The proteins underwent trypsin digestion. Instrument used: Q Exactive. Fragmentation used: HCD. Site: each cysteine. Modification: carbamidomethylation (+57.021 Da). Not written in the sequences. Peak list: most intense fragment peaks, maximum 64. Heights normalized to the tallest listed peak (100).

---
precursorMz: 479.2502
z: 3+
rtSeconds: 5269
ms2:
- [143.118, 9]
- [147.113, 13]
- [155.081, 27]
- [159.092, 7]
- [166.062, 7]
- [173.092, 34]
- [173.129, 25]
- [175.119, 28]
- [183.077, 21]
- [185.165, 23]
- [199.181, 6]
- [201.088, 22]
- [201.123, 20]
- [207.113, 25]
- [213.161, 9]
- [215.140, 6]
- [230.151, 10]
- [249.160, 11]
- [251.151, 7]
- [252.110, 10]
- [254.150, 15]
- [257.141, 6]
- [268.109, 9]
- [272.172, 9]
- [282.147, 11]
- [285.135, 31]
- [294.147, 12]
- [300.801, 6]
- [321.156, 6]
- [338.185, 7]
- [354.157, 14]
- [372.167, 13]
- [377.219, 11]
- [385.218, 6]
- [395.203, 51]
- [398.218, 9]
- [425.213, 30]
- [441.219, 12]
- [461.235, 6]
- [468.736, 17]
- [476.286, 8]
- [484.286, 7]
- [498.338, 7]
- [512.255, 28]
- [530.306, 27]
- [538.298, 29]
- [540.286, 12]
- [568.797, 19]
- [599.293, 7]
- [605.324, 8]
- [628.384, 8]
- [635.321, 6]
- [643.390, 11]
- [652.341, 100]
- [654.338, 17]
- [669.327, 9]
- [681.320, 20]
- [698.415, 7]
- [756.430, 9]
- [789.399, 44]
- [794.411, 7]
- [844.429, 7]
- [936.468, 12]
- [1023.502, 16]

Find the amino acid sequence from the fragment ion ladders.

Since the precursor at m/z 479.2502 has charge 3+, its neutral mass is 1434.729 Da.

With water plus a proton (19.018) as the starting point, the y ladder from the C-terminus reads:
y1 175.119: +156.101 = R
y2 338.185: +163.066 = Y
y3 425.213: +87.028 = S
y4 538.298: +113.085 = L/I
y5 652.341: +114.043 = N
y6 789.399: +137.058 = H
y7 936.468: +147.069 = F
y8 1023.502: +87.034 = S
The last y ion falls 412.23 short of MH+, which corresponds to a stretch that the mass alone does not identify

Result: (412.23 Da)SFHNLSYR, incomplete where a mass is shown. Each L may be isoleucine.

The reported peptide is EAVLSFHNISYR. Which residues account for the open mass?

Gap 412.23 -> EAVL (412.232)
Peptide mass: 1434.726 Da (calculated).

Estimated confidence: very strong, 99%
Fragment matches: 175.119 (y(1)) | 338.185 (y(2)) | 425.213 (y(3)) | 538.298 (y(4)) | 652.341 (y(5)) | 789.399 (y(6)) | 395.203 (y(6)++) | 936.468 (y(7)) | 468.736 (y(7)++) | 1023.502 (y(8)) | 512.255 (y(8)++) | 568.797 (y(9)++) | 201.088 (b(2)) | 321.156 (y(2)-NH3) | 635.321 (y(5)-NH3) | 183.077 (b(2)-H2O) | 282.147 (b(3)-H2O) | 173.092 (a(2)) | 173.129 (LS-CO internal) | 185.165 (VL-CO internal) | 201.123 (LS internal) | 213.161 (VL internal) | 252.110 (HN internal) | 257.141 (FH-CO internal) | 285.135 (FH internal) | 354.157 (SFH-H2O internal) | 372.167 (SFH internal)
Likely co-fragmented peptide: IFHQQLEVFM(+15.99)K (3+, m/z 479.25): 147.113 (y(1)) | 294.147 (y(2)) | 398.218 (b(3)) | 441.219 (y(3)) | 540.286 (y(4)) | 654.338 (b(5)) | 669.327 (y(5))